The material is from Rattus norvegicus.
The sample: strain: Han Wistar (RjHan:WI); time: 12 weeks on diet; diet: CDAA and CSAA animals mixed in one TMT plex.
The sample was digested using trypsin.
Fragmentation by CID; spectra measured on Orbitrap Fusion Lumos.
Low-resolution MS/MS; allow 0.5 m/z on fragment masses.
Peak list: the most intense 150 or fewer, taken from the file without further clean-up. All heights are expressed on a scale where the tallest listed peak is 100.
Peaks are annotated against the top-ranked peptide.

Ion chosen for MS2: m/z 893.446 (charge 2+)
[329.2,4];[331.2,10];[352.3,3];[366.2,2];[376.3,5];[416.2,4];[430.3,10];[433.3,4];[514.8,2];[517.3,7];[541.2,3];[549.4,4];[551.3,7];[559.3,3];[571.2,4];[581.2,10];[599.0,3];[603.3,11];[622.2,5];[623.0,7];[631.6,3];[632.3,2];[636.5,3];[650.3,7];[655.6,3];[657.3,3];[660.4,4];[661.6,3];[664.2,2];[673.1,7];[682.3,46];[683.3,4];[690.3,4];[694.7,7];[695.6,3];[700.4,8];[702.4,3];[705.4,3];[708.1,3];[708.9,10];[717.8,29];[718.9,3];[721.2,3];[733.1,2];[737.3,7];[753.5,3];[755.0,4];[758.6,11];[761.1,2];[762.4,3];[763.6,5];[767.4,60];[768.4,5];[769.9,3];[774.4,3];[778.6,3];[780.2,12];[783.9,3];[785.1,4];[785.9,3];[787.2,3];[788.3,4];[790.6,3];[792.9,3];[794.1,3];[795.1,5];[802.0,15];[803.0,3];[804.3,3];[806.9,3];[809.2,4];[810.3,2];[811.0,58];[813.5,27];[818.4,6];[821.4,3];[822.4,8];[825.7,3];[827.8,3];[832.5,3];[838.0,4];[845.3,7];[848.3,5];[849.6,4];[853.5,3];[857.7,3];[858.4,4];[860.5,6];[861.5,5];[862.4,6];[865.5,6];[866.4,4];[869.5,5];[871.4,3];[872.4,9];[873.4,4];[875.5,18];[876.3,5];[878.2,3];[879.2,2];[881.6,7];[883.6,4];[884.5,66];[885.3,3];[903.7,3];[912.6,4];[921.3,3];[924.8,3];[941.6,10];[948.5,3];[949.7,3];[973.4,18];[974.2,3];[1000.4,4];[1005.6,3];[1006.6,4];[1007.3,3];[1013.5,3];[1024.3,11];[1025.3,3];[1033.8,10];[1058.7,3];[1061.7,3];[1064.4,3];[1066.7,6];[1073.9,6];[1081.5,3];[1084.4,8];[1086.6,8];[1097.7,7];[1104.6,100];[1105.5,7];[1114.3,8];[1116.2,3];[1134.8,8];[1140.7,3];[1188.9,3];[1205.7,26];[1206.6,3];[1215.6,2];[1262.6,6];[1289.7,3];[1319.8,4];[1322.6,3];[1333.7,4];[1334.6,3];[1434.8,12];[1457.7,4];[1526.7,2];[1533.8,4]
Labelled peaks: 329.2 is b1, 352.3 is y3, 581.2 is y6, 682.3 is y7, 700.4 is b4, 813.5 is b5, 941.6 is b7, 973.4 is y10, 1086.6 is y11, 1104.6 is b8, 1105.5 is b8 13C, 1205.7 is b9, 1206.6 is b9 13C, 1215.6 is y12, 1262.6 is b10, 1319.8 is b11, 1434.8 is b12, 1457.7 is y14, 1533.8 is b13
Suggested sequence: [+229.1629]-VNQELAGYTGGDVSF
Probability correct: 99%
Modified residues: a TMT 6/10/11-plex tag on the N-terminus
Chemical formula: C76[13C]4H121N18[15N]O27
Calculated mass: 1784.8784 Da
Matched intensity: 28%
Backbone bonds with an ion: 11 of 14
From protein: Sorting and assembly machinery component 50 homolog (Samm50, Q6AXV4)
Location: 281-295
Measured neutral mass: 1784.877 Da
Termini: one end was not made by the enzyme